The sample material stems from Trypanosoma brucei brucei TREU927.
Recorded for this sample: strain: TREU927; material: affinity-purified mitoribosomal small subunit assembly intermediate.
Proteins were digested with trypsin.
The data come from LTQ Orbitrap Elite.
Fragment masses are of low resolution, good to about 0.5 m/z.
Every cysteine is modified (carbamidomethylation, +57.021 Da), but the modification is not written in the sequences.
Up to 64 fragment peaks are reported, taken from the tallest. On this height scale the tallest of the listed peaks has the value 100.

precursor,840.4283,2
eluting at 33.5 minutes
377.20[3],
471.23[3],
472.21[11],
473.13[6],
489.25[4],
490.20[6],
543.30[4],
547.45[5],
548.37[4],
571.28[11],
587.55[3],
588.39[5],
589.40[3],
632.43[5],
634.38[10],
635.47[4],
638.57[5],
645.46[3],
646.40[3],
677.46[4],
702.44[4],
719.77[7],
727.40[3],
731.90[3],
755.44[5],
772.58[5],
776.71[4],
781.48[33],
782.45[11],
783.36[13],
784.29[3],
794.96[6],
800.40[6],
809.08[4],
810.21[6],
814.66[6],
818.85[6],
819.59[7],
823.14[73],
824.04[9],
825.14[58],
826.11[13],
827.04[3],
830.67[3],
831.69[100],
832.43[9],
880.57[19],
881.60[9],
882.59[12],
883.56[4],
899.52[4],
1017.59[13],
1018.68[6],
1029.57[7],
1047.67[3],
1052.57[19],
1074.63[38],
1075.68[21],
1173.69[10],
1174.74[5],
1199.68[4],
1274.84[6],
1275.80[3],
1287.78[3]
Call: QNYTVGHVFSGLTTR (confidence 0.99)
Modified residues: none
Precursor error: -0.4 ppm
Explained intensity: 53%
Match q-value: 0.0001
Protein match: Uncharacterized protein (Tb08.28A12.190, Q57WL3)
Species: Trypanosoma brucei
Stretches of unproven order: Q1-Y3, G11-L12, T13-R15
Labelled peaks:
- 377.20: y3
- 547.45: y5
- 634.38: y6
- 781.48: y7
- 880.57: y8
- 1017.59: y9
- 1074.63: y10
- 1173.69: y11
- 1274.84: y12
- 800.40: b7
- 899.52: b8
- 489.25: b4-H2O
- 490.20: b4-NH3
- 588.39: b5-H2O
- 645.46: b6-H2O
- 783.36: b7-NH3
- 882.59: b8-NH3
- 1029.57: b9-NH3
- 831.69: parent-H2O²⁺
- 782.45: y7 13C
- 784.29: b7-NH3 13C
- 881.60: y8 13C
- 883.56: b8-NH3 13C
- 1018.68: y9 13C
- 1075.68: y10 13C
- 1174.74: y11 13C
- 1275.80: y12 13C